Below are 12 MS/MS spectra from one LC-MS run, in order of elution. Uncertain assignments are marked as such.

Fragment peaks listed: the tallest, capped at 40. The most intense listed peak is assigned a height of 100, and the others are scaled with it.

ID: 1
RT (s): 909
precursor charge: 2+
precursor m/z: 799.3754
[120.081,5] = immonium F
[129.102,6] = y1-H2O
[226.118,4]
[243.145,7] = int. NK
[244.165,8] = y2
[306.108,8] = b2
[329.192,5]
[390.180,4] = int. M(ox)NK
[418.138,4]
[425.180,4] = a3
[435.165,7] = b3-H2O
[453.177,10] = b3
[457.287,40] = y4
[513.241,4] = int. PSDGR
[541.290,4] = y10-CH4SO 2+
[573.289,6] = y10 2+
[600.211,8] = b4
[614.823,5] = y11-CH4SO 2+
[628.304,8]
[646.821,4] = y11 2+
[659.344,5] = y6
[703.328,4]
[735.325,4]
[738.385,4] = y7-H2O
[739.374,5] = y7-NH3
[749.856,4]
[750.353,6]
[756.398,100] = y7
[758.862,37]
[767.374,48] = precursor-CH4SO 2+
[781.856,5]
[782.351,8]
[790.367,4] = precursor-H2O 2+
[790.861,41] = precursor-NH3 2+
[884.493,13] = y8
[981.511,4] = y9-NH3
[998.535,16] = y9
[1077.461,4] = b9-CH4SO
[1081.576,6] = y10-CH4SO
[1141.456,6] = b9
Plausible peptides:
  W(diox)SFM(ox)NKPSDGRPK (confidence 90%)
Calculated monoisotopic mass: 1596.7355 Da
Mass error: +0.5 ppm
Protein match: NADH dehydrogenase [ubiquinone] flavoprotein 1, mitochondrial (NDUFV1, P49821)
Protein's organism: Homo sapiens
Observed mass: 1596.736 Da

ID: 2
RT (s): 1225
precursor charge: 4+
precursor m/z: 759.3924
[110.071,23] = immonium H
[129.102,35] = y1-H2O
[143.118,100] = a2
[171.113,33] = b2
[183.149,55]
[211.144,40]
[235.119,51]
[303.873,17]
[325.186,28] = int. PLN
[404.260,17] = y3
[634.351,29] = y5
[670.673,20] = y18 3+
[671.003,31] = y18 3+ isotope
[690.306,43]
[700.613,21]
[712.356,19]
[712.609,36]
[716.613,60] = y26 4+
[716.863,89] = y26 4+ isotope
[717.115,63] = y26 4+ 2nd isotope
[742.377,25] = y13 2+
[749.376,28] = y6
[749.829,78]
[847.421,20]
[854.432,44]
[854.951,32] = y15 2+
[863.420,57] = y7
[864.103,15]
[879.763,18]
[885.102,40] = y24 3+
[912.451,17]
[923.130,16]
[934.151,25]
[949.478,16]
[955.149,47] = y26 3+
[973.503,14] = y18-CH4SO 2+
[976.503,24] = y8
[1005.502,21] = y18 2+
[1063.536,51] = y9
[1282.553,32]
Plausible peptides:
  AVPLNASKQDGPM(ox)PKPHSVSLNDTETRK at M+1 (confidence 85%)
Calculated monoisotopic mass: 3032.5349 Da
Protein match: Vesicle-associated membrane protein-associated protein A (VAPA, Q9P0L0)
Protein's organism: Homo sapiens
Observed mass: 3033.540 Da (M+1 peak)

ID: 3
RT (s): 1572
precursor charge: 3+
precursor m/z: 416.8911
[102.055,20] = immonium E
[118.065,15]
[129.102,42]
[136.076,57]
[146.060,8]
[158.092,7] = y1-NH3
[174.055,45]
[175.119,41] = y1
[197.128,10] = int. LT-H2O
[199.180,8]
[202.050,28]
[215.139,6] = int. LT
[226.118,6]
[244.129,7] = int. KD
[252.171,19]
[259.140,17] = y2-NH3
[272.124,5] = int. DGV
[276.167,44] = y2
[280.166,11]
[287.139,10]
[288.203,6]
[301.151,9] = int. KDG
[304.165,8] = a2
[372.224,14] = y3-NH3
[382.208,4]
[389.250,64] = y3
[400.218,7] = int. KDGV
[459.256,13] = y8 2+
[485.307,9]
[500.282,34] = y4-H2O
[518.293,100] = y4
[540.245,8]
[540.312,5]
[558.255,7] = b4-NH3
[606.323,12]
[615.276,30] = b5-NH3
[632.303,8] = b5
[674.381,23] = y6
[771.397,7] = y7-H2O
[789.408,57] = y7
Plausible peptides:
  W(diox)LKDGVELTR (confidence 90%)
Calculated monoisotopic mass: 1247.6510 Da
Mass error: +0.4 ppm
Protein match: Myosin-binding protein C, cardiac-type (MYBPC3, Q14896)
Protein's organism: Homo sapiens
Observed mass: 1247.651 Da

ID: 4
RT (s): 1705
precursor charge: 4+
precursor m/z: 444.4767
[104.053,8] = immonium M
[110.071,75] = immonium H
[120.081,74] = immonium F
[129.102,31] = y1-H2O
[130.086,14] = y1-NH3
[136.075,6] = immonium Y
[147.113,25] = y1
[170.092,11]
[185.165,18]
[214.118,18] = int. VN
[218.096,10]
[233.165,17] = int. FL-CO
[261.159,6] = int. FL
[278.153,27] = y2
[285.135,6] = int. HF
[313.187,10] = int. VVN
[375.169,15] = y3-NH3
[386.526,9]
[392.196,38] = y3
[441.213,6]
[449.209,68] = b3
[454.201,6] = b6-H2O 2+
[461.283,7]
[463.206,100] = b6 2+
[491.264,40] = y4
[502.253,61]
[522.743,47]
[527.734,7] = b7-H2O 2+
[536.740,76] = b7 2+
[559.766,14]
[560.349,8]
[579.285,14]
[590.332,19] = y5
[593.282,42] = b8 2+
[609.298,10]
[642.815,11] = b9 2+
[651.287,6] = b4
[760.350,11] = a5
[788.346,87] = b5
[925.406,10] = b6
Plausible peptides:
  YREW(ox)HHFLVVNMK (confidence 70%)
Observed mass: 1773.878 Da

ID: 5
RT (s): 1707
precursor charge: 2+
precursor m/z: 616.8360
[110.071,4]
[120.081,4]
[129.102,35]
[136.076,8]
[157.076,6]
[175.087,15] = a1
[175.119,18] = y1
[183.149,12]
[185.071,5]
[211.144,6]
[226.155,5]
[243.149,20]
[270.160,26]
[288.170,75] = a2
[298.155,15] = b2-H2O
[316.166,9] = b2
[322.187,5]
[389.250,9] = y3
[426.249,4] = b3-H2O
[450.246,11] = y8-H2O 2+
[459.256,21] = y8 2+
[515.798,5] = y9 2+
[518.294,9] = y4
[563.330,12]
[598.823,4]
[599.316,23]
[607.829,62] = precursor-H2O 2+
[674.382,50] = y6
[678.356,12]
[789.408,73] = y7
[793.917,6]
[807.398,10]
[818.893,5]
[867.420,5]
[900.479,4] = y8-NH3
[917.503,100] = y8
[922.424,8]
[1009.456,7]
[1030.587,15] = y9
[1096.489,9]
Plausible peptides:
  W(ox)LKDGVELTR (confidence 90%)
Calculated monoisotopic mass: 1231.6561 Da
Mass error: +1.1 ppm
Protein match: Myosin-binding protein C, cardiac-type (MYBPC3, Q14896)
Protein's organism: Homo sapiens
Observed mass: 1231.657 Da

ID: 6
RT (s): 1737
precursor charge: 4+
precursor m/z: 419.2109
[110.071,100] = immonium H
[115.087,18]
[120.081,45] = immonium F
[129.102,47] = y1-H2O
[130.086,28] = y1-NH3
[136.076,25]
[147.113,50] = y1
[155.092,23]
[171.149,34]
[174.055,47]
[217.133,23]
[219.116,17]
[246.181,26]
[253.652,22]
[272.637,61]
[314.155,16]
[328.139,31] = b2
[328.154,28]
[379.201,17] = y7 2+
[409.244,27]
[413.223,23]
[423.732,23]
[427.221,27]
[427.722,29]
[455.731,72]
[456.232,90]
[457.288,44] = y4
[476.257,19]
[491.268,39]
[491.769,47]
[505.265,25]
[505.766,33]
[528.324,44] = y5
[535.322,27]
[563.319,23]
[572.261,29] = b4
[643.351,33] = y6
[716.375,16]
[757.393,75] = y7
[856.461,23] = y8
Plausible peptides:
  HW(kyn)PFM(ox)VVNDAGRPK (confidence 85%)
Calculated monoisotopic mass: 1672.8144 Da
Mass error: +0.1 ppm
Protein match: Heat shock cognate 71 kDa protein (HSPA8, P11142)
Protein's organism: Homo sapiens
Observed mass: 1672.814 Da

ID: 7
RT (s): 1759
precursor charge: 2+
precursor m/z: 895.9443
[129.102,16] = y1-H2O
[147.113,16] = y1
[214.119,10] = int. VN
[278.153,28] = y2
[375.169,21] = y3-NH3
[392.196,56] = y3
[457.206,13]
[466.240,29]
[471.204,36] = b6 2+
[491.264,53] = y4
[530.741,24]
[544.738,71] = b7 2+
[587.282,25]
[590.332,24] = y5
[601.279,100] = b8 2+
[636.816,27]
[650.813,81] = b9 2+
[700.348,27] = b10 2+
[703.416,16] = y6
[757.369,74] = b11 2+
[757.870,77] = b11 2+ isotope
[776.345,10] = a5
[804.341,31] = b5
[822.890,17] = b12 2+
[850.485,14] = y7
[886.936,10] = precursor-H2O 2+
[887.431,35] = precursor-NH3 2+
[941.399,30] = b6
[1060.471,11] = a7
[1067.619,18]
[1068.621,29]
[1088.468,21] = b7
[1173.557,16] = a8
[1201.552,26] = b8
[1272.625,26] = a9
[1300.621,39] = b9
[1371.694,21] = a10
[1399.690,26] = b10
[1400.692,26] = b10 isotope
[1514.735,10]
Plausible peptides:
  YREW(diox)HHFLVVNMK (confidence 85%)
Calculated monoisotopic mass: 1789.8722 Da
Mass error: +1.0 ppm
Protein match: Phosphatidylethanolamine-binding protein 1 (PEBP1, P30086)
Protein's organism: Homo sapiens
Observed mass: 1789.874 Da

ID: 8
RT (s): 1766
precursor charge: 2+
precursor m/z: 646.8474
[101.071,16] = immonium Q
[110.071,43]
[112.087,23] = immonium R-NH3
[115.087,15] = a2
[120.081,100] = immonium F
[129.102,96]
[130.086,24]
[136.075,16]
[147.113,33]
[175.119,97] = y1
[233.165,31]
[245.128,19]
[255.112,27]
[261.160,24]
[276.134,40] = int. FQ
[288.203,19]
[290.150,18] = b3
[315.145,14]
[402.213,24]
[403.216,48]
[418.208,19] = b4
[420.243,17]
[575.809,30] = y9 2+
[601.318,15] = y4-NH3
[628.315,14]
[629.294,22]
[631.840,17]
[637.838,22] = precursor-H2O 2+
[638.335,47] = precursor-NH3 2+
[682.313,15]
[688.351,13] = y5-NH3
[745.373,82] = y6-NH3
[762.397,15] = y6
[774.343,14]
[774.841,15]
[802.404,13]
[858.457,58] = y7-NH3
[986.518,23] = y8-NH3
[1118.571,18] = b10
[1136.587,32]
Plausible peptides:
  AAFQLGSPW(kyn)RR (confidence 85%)
Calculated monoisotopic mass: 1291.6786 Da
Mass error: +1.3 ppm
Protein match: Aldehyde dehydrogenase, mitochondrial (ALDH2, P05091)
Protein's organism: Homo sapiens
Observed mass: 1291.680 Da

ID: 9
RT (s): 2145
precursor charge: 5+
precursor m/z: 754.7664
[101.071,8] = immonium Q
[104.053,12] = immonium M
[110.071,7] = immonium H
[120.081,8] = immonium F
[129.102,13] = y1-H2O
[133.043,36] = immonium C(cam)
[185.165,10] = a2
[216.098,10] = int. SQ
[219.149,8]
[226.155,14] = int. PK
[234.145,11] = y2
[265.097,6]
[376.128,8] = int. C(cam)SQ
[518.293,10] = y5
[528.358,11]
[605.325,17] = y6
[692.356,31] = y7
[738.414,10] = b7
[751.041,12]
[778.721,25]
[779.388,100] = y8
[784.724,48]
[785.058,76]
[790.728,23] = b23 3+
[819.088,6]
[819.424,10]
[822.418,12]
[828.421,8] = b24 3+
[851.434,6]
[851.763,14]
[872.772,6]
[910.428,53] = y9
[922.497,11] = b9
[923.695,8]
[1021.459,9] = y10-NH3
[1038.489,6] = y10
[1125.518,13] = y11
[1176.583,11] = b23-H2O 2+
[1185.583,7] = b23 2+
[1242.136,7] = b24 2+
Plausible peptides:
  IVTHSLSPSPKPFTSSFHGSSSTIC(cam)SQMSSSGNLSK at M+2 (confidence 90%)
Calculated monoisotopic mass: 3766.7931 Da
Protein match: Muscular LMNA-interacting protein (MLIP, Q5VWP3)
Protein's organism: Homo sapiens
Observed mass: 3768.796 Da (M+2 peak)

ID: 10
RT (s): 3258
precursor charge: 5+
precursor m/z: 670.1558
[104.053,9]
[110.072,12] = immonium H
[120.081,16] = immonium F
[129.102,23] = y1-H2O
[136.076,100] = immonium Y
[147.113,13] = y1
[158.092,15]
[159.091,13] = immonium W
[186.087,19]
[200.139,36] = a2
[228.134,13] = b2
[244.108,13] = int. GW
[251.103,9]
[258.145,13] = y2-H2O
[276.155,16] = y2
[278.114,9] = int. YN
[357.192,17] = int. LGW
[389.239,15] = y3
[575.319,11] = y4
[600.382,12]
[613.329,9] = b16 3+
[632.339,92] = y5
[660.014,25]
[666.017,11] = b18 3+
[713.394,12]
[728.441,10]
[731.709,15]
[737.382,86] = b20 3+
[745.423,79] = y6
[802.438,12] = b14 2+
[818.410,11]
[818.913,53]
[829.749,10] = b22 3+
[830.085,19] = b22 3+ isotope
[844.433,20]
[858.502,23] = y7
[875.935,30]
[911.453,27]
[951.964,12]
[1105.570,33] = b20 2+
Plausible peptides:
  NIKGKQEAHFSLIHYAGTVDYNILGWLEK at M+2 (confidence 90%)
Calculated monoisotopic mass: 3343.7353 Da
Protein match: Myosin-6 (MYH6, P13533)
Protein's organism: Homo sapiens
Observed mass: 3345.743 Da (M+2 peak)

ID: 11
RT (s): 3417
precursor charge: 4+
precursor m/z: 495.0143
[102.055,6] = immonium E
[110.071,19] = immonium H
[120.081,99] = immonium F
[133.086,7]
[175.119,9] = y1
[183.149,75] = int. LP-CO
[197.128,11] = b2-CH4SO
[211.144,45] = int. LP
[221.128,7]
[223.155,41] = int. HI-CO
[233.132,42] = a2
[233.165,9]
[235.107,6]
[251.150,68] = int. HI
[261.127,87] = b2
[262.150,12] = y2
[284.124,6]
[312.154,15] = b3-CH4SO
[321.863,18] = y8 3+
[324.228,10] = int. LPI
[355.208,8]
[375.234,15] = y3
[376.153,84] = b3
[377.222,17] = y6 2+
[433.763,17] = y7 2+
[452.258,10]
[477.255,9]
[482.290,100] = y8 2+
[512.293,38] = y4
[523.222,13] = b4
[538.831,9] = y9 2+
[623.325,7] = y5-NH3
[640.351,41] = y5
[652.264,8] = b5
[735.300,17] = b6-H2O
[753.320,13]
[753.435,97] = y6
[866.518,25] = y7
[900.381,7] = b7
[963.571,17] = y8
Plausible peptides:
  M(ox)LDFETFLPILQHISR at M+1 (confidence 99%)
Calculated monoisotopic mass: 1975.0237 Da
Protein match: Myosin light chain 4 (MYL4, P12829)
Protein's organism: Homo sapiens
Observed mass: 1976.028 Da (M+1 peak)

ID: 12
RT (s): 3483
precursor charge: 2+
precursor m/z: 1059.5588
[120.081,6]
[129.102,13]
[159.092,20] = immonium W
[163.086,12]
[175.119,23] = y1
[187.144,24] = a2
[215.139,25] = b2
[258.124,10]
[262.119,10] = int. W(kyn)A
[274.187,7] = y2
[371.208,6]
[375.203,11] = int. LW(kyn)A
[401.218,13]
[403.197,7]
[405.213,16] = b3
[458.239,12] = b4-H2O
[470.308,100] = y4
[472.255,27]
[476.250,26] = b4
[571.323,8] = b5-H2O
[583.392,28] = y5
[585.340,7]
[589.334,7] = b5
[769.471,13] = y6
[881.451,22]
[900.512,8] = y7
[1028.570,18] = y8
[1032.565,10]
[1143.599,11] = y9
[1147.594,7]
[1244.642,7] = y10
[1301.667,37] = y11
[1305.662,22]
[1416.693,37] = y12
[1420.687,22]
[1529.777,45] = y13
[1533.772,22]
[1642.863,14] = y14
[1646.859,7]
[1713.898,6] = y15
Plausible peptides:
  TLW(kyn)AILDGTDQMWLPVVR (confidence 90%)
Calculated monoisotopic mass: 2117.0979 Da
Mass error: +2.4 ppm
Protein match: Phosphoglycerate mutase 2 (PGAM2, P15259)
Protein's organism: Homo sapiens
Observed mass: 2117.103 Da

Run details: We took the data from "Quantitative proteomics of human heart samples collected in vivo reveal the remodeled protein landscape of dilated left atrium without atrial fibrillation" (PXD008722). The sample analysed here came from Homo sapiens. Deep label-free proteomics of cardiac biopsies taken during mitral valve surgery from patients with mitral valve regurgitation and dilated left atrium but no atrial fibrillation, comparing right atrium, left atrium and left ventricle. These runs cover only right atrial biopsies from three individuals, each pre-fractionated into 12 high-pH fractions. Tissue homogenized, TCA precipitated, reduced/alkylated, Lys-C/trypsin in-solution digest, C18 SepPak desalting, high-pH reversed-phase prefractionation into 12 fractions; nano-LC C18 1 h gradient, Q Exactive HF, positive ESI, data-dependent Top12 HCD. Sample details: material: right atrium biopsy; clinical group: mitral valve regurgitation; fraction: 6. Peptides were generated by digestion with trypsin. Fragmented by HCD.